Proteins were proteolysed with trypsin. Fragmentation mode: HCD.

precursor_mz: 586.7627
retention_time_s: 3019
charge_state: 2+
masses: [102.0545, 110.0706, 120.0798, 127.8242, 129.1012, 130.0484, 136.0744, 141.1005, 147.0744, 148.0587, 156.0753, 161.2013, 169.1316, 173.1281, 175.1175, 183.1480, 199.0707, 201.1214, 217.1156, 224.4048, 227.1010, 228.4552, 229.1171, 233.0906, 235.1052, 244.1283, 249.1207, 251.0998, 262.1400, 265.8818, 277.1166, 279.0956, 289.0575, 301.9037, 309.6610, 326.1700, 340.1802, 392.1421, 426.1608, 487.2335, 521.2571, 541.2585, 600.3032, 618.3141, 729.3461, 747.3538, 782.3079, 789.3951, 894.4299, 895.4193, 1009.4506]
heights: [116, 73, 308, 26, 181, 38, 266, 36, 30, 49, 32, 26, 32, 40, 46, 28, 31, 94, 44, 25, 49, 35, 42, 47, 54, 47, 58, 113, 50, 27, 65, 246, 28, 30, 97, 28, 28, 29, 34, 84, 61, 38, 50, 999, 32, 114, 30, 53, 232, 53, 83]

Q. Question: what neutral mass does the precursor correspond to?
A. Applying (m/z − 1.00728) × 2 yields 1171.511 Da.

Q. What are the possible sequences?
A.
1) YDFEPGTTSR [0.98]

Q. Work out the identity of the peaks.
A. 102.0545: immonium E; 120.0798: immonium F; 136.0744: immonium Y; 175.1175: y1; 227.1010: int(EP); 249.1207: int(FE-CO); 251.0998: a2; 277.1166: int(FE); 279.0956: b2; 309.6610: y6²⁺; 392.1421: int(DFE); 426.1608: b3; 521.2571: y5; 600.3032: y6-H2O; 618.3141: y6; 729.3461: y7-H2O; 747.3538: y7; 894.4299: y8; 1009.4506: y9

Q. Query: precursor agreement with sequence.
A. The mass error is -3.2 ppm, as the calculated m/z is 586.7646.